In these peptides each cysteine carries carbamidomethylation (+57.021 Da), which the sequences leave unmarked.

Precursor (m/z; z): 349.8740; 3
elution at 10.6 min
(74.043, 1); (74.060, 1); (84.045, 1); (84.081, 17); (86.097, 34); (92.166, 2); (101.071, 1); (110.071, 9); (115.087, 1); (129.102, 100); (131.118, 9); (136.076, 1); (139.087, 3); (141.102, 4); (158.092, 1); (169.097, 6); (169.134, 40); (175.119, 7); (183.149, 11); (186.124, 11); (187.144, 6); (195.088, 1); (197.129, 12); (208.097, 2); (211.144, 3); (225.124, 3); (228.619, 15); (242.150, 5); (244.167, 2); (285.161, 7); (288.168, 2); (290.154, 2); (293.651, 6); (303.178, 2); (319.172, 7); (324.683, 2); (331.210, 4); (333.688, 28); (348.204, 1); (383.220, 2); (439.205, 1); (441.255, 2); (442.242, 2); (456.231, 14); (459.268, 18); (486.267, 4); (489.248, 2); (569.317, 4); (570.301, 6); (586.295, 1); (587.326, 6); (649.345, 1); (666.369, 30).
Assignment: GKPVPIHGSR (confidence 0.99)
Mods: none | Molecular formula: C46H78N16O12 | Calculated monoisotopic mass: 1046.5985 Da | Precursor error: +1.6 ppm | Intensity explained: 43% | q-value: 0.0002 | Species: Mus musculus | Observed mass: 1046.600 Da | Order not fixed by the main ion series: G1-K2, G8-S9
Peak identities: 84.081 [K-NH3 immonium] | 86.097 [L/I immonium] | 110.071 [H immonium] | 158.092 [y1-NH3+] | 169.097 [b2-NH3+] | 175.119 [y1+] | 186.124 [b2+] | 228.619 [y4++] | 285.161 [y5++] | 288.168 [y8+++] | 319.172 [y3+] | 324.683 [y6-H2O++] | 333.688 [y6++] | 348.204 [int. PIH] | 383.220 [y7++] | 439.205 [y4-NH3+] | 456.231 [y4+] | 569.317 [y5+] | 649.345 [y6-NH3+] | 666.369 [y6+]

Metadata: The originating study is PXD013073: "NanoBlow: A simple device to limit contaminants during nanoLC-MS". The material is from Mus musculus. Experimental condition: material: brain tryptic digest; dose: 500 ng peptide injected. The sample was digested using trypsin. Instrument: Q Exactive, HCD.